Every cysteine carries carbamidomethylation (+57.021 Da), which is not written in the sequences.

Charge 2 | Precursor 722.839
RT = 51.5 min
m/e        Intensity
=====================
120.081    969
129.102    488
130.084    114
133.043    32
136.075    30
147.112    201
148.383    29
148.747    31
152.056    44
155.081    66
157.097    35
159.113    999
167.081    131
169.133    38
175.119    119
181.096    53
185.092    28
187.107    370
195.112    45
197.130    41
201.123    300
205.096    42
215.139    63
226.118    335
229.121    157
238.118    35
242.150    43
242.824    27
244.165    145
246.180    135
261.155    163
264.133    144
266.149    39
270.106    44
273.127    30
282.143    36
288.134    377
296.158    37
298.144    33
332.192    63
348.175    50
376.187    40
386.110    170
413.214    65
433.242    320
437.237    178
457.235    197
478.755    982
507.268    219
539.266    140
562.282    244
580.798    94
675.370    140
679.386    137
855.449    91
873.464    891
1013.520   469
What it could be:
* SVFGT(+79.97)PTLETANK: high, 99%
Modified residues: phosphorylation on T5
Intensity explained: 69%
Cleavages seen: 8 of 12
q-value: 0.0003
Protein's organism: Homo sapiens
Observed mass: 1443.663 Da
Residues whose order the peaks leave open: S1-V2, F3-T5, P6-T7
Peak identities: 120.081 = imm F, 129.102 = y(1)-H2O, 130.084 = y(1)-NH3, 147.112 = y(1), 159.113 = a(2), 187.107 = b(2), 197.130 = internal-TL-H2O, 205.096 = internal-FG, 215.139 = internal-TL, 261.155 = y(2), 332.192 = y(3), 386.110 = internal-FGT(+79.97), 433.242 = y(4), 437.237 = y(8) 2+, 478.755 = y(9)-H3PO4 2+, 507.268 = y(10)-H3PO4 2+, 562.282 = y(5), 580.798 = y(11)-H3PO4 2+, 675.370 = y(6), 855.449 = y(8)-H2O, 873.464 = y(8), 1013.520 = y(10)-H3PO4

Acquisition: The sample analysed here came from Homo sapiens. Proteomic and phosphoproteomic profiling of a panel of AML, esophageal and hepatocellular carcinoma cell lines, each grown in three independent cultures, to train a machine learning model that ranks anti-cancer drugs by efficacy. Runs are basal profiles without drug treatment. Recorded for this sample: material: cancer cell line. enzyme=trypsin. The measurements were made on Q Exactive Plus.